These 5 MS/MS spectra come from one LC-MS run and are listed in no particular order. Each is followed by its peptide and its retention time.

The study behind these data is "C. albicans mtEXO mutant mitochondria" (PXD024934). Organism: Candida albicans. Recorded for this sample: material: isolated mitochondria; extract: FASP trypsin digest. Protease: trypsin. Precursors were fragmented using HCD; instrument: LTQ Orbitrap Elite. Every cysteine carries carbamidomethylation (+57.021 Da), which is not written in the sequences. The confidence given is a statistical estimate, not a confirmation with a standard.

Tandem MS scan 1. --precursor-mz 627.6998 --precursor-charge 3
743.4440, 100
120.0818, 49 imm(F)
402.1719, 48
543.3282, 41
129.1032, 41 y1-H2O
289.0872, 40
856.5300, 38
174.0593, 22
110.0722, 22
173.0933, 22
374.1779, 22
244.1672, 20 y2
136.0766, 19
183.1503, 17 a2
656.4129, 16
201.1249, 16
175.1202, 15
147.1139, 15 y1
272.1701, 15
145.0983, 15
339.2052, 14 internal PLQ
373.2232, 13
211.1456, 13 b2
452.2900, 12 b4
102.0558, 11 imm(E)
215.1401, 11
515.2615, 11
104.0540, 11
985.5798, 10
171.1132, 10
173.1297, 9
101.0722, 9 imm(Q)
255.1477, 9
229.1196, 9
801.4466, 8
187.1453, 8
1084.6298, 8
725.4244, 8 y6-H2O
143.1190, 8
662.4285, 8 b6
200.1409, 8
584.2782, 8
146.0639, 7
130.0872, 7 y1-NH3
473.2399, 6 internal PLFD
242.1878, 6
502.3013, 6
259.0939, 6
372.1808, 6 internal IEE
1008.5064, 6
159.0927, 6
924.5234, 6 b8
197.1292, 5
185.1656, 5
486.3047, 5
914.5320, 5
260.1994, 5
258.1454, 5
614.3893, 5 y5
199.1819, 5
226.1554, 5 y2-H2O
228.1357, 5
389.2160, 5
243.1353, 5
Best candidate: LPLQPLFDTIEELKPK
Confidence: 98%
Close rivals: -
RT (min): 164.8

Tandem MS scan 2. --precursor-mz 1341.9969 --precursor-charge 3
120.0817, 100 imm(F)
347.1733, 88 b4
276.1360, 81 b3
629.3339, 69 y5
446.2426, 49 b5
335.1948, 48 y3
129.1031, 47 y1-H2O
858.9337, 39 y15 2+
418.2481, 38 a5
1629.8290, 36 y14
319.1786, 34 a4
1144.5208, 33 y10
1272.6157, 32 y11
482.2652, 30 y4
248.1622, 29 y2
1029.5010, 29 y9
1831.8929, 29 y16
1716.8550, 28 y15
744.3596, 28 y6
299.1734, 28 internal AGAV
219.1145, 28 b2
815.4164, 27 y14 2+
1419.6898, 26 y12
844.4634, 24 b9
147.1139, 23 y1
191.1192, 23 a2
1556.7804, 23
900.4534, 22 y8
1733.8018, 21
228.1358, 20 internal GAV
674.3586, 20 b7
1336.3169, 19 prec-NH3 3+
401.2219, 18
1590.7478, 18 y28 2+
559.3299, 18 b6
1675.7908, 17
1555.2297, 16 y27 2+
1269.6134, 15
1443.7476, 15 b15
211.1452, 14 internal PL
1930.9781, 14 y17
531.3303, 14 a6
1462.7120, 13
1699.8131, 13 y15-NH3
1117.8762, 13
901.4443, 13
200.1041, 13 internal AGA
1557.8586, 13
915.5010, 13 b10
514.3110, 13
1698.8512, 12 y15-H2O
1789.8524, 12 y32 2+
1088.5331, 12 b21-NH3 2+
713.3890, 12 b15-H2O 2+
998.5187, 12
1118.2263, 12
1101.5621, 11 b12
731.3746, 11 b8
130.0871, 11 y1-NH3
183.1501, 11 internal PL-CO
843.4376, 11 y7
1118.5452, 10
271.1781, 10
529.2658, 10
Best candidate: FAGAVLDGLAGEKDVIECTFVDSPLFKDEGVDFFSTK
Confidence: 99%
Close rivals: -
RT (min): 172.2

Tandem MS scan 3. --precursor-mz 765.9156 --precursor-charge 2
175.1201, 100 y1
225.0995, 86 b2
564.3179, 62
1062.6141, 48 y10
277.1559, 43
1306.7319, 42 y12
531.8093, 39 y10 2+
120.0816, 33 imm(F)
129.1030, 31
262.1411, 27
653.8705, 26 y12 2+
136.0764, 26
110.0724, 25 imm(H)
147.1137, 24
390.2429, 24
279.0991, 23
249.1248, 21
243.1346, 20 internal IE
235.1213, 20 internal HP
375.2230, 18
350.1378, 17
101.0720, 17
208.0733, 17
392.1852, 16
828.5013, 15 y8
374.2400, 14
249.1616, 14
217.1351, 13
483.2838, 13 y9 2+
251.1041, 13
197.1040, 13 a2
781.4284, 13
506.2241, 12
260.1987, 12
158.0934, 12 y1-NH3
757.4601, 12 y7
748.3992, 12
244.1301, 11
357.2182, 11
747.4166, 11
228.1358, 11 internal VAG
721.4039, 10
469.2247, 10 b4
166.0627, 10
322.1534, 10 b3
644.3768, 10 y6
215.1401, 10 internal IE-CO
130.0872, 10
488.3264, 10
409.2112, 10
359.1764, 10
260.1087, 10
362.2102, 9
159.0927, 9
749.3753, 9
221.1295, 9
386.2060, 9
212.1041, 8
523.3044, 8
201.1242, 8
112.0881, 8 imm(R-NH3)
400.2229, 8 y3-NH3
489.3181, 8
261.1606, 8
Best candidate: SHPFPHAIVAGIER
Confidence: 99%
Close rivals: -
RT (min): 61.8

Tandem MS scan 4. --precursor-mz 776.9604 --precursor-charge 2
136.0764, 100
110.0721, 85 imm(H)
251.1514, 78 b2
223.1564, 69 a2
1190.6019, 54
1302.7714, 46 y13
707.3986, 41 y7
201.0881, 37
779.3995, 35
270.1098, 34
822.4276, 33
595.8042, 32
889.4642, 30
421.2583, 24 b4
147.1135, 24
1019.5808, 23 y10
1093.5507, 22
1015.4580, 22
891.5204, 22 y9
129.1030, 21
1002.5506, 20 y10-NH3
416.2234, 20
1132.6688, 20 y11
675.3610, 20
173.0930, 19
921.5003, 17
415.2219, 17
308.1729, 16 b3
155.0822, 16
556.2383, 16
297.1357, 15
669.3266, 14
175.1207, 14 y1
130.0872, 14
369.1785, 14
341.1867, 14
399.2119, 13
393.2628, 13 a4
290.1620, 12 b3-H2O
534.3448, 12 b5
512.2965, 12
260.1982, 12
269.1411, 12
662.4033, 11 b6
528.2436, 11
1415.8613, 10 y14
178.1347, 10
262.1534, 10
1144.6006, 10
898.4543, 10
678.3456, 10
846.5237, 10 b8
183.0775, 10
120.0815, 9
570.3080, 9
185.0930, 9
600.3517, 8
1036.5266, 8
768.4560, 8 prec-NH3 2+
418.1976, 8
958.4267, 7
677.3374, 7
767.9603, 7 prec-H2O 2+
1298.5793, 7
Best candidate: HLGLLQLAPGAHLGR
Confidence: 99%
Close rivals: -
RT (min): 81.7

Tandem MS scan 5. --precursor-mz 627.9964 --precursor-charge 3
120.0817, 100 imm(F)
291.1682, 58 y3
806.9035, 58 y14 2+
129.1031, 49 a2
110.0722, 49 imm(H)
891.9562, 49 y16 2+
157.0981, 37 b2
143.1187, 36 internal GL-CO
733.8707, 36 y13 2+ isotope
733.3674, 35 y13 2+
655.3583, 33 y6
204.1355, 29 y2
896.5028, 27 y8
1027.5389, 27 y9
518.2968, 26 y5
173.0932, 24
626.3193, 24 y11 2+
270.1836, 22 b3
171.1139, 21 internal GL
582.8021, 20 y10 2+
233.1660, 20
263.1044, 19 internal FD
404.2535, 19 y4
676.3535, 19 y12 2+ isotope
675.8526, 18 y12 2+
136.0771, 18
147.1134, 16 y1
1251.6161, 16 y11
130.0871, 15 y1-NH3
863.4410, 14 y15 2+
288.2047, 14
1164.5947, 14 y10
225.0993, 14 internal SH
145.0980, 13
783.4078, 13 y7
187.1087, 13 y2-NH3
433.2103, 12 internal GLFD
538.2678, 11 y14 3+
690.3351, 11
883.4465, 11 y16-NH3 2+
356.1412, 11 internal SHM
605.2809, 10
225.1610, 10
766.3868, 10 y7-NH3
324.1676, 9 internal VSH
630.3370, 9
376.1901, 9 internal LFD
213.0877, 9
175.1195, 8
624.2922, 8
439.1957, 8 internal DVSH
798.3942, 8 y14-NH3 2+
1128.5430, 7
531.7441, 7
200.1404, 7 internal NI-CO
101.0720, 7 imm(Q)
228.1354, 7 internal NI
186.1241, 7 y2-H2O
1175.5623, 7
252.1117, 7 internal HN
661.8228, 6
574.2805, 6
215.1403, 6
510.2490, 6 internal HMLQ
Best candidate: VGLFDVSHMLQHNISGK
Confidence: 99%
Close rivals: -
RT (min): 117.3